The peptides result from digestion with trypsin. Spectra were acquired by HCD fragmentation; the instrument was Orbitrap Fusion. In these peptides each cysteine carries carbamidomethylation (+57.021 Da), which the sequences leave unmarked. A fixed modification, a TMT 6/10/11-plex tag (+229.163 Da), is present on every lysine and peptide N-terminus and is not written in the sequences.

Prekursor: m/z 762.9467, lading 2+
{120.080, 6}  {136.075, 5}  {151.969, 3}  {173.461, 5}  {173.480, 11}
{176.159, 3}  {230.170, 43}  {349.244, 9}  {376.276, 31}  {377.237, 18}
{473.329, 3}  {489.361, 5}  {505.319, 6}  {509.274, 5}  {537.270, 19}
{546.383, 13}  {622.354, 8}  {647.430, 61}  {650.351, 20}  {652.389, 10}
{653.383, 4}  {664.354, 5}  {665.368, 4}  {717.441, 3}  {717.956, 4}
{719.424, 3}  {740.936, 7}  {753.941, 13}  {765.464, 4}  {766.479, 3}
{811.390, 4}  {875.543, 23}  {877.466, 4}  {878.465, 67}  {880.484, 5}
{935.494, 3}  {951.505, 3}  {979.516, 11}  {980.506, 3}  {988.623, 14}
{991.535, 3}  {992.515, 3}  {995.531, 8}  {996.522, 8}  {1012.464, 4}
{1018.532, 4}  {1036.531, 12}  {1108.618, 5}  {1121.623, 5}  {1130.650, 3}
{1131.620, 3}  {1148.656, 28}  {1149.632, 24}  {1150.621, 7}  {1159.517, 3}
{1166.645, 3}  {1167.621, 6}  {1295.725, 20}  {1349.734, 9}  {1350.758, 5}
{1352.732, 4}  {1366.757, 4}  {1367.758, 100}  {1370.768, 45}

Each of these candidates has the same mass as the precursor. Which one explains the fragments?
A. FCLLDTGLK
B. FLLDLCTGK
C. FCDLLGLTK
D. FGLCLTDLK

(A)
Match counts for b and y ions: 14 for A, 5 for B, 9 for C and 6 for D.

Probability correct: 0.99
Peaks accounted for: 376.276 (y1); 489.361 (y2); 546.383 (y3); 647.430 (y4); 875.543 (y6); 988.623 (y7); 1148.656 (y8); 377.237 (b1); 537.270 (b2); 650.351 (b3); 878.465 (b5); 979.516 (b6); 1036.531 (b7); 1149.632 (b8); 1130.650 (y8-H2O); 1018.532 (b7-H2O); 1131.620 (b8-H2O); 349.244 (a1); 509.274 (a2); 622.354 (a3); 1121.623 (a8); 753.941 (parent-H2O++); 120.080 (imm. F); 230.170 (tag ion)